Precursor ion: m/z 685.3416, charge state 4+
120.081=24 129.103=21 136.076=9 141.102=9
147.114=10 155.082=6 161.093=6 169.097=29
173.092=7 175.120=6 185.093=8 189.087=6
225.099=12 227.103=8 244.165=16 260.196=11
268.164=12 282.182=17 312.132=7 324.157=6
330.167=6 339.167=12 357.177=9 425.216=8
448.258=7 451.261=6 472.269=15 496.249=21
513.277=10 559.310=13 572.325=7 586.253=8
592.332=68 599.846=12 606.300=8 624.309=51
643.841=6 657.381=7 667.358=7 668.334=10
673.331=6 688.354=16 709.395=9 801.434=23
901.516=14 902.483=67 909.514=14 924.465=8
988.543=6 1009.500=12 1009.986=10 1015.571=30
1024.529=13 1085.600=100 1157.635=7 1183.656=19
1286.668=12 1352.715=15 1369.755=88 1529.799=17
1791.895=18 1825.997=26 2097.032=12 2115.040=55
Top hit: SHSLAQPPEFDSGVETFSIHAEKPK (firm)
PTMs: none
Theoretical neutral mass: 2737.3348 Da
Explained intensity: 33%
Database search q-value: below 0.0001
Organism: Homo sapiens
Measured neutral mass: 2737.337 Da
Stretches of unproven order: S1-H2, P8-E9, F10-D11, S12-V14, T16-F17, S18-I19, H20-K23
Peak annotations:
120.081=24[imm F] 129.103=21[y(1)-H2O] 136.076=9[?] 141.102=9[?]
147.114=10[y(1)] 155.082=6[?] 161.093=6[?] 169.097=29[?]
173.092=7[?] 175.120=6[?] 185.093=8[?] 189.087=6[?]
225.099=12[b(2)] 227.103=8[?] 244.165=16[y(2)] 260.196=11[?]
268.164=12[?] 282.182=17[?] 312.132=7[b(3)] 324.157=6[internal PPE]
330.167=6[internal VET] 339.167=12[?] 357.177=9[?] 425.216=8[b(4)]
448.258=7[?] 451.261=6[?] 472.269=15[?] 496.249=21[b(5)]
513.277=10[?] 559.310=13[?] 572.325=7[?] 586.253=8[internal PPEFD]
592.332=68[?] 599.846=12[?] 606.300=8[b(6)-H2O] 624.309=51[b(6)]
643.841=6[y(11) 2+] 657.381=7[?] 667.358=7[?] 668.334=10[?]
673.331=6[y(18) 3+] 688.354=16[?] 709.395=9[y(6)] 801.434=23[?]
901.516=14[?] 902.483=67[?] 909.514=14[y(8)] 924.465=8[?]
988.543=6[?] 1009.500=12[y(18) 2+] 1009.986=10[?] 1015.571=30[?]
1024.529=13[?] 1085.600=100[?] 1157.635=7[y(10)] 1183.656=19[?]
1286.668=12[y(11)] 1352.715=15[?] 1369.755=88[?] 1529.799=17[y(14)]
1791.895=18[y(16)] 1825.997=26[?] 2097.032=12[y(19)-H2O] 2115.040=55[y(19)]

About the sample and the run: Taxonomy: Homo sapiens. Sample details: material: laser-microdissected glomeruli (FFPE kidney biopsy). Proteins were cut into peptides with trypsin.